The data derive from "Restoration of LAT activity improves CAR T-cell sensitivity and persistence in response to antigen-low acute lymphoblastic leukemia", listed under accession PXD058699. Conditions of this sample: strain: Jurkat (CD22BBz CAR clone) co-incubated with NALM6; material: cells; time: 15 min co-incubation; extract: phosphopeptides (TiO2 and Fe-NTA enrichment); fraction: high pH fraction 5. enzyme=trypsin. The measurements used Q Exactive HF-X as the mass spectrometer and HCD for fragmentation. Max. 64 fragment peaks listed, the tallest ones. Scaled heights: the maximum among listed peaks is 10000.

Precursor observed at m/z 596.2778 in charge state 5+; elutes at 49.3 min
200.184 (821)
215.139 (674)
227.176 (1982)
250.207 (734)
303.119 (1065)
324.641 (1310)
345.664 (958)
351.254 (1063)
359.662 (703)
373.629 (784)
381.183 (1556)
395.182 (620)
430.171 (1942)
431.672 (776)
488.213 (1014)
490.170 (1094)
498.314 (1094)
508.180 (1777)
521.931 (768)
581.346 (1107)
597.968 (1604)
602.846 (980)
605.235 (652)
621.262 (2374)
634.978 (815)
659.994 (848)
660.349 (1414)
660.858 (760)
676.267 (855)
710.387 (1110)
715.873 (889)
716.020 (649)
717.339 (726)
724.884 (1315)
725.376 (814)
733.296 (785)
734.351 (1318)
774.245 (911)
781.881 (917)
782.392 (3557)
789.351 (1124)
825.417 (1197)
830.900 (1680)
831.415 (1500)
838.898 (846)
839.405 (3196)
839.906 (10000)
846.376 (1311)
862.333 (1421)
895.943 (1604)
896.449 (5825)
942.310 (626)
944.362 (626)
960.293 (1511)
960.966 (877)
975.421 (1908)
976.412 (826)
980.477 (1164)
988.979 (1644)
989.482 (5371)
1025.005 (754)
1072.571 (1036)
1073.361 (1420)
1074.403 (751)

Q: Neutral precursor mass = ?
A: In daltons, 2976.353, from (m/z − 1.00728) × 5.

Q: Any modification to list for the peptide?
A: Yes, the peptide has phosphorylation on S7, a SILAC label on K17, a SILAC label on K19 and a SILAC label on K26.

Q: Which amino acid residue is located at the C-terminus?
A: K, that is, lysine.

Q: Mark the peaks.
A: 250.21 is y2 +VK[Label:2H(4)], 351.25 is y3 +T, 581.35 is y5 +TE, 710.39 is y6 +E, 825.42 is y7 +D, 1072.57 is y9 +DK[Label:2H(4)], 602.85 is y10 2+ +K[Label:2H(4)], 724.88 is y12 2+ +ED, 782.39 is y13 2+ +D, 521.93 is y13 3+, 839.91 is y14 2+ +D, 896.45 is y15 2+ +I, 597.97 is y15 3+, 960.97 is y16 2+ +E, 989.48 is y17 2+ +G, 659.99 is y17 3+, 1025.01 is y18 2+ +A, 716.02 is y19 3+ +P, 227.18 is b2 +IL, 715.87 is y12-H2O 2+, 830.90 is y14-H2O 2+, 980.48 is y17-H2O 2+, 734.35 is b7-H3PO4

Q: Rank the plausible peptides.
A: ILEDHGS[Phospho]PAGEIDDEDK[Label:2H(4)]DK[Label:2H(4)]DETETVK[Label:2H(4)]
How sure: confident
Could also be: none in contention

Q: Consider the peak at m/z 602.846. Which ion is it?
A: Ion: y10 2+. m/z: 602.846. Corresponds to the last 10 residues (KDKDETETVK), charge 2+.

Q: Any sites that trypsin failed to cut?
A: No site was missed.

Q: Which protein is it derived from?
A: Pericentriolar material 1 protein (PCM1, Q15154), residues 1724 to 1749.

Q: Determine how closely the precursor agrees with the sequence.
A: With a calculated m/z of 596.2776, the error comes to +0.4 ppm.